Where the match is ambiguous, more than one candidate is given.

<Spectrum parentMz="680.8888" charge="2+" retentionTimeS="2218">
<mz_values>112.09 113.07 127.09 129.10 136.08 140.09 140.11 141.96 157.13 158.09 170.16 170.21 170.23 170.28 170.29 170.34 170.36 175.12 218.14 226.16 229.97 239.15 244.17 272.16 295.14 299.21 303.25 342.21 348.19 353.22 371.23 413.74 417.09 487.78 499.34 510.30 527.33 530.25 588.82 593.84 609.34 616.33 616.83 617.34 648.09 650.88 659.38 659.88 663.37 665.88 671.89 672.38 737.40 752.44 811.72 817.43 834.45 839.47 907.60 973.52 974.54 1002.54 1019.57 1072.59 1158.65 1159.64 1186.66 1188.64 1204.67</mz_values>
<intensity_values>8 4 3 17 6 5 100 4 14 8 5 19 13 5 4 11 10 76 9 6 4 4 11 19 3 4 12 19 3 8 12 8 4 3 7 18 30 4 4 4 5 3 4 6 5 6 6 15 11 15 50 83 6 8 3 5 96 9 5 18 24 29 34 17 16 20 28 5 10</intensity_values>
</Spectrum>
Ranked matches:
1. K[Propionyl]SVRPGASYK[Propionyl]R 90%
Mods: propionylation on K1 and propionylation on K10; Precursor mass error: +0.6 ppm; Intensity explained: 60%; Backbone bonds with an ion: 9 of 10; Protein match: Periphilin-1 (PPHLN1, Q8NEY8); Residues: 171-181; Precursor neutral mass: 1359.763 Da; Residues whose order the peaks leave open: G6-A7
Fragment assignments: y1 175.12 | y4 609.34 | y6 737.40 | y7 834.45 | y10++ 588.82 | b2 272.16 | b3 371.23 | b4 527.33 | b7 752.44 | b8 839.47 | b9 1002.54 | b10 1186.66 | b10++ 593.84 | y1-NH3 158.09 | y2-NH3 342.21 | y7-NH3 817.43 | y8-NH3 973.52 | y9-NH3 1072.59 | b3-H2O 353.22 | b4-NH3 510.30 | a1 157.13 | a2 244.17 | a4 499.34 | a9 974.54 | p-H2O++ 671.89 | p-NH3++ 672.38 | internal YK[Propionyl] 348.19 | imm(R-NH3) 112.09 | imm(Y) 136.08

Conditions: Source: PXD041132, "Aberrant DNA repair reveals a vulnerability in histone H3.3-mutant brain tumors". Material from Homo sapiens was analysed. Sample details: strain: U2OS; material: cells (histone gel bands from total extract). The protease used was trypsin. Acquired on Q Exactive HF with HCD.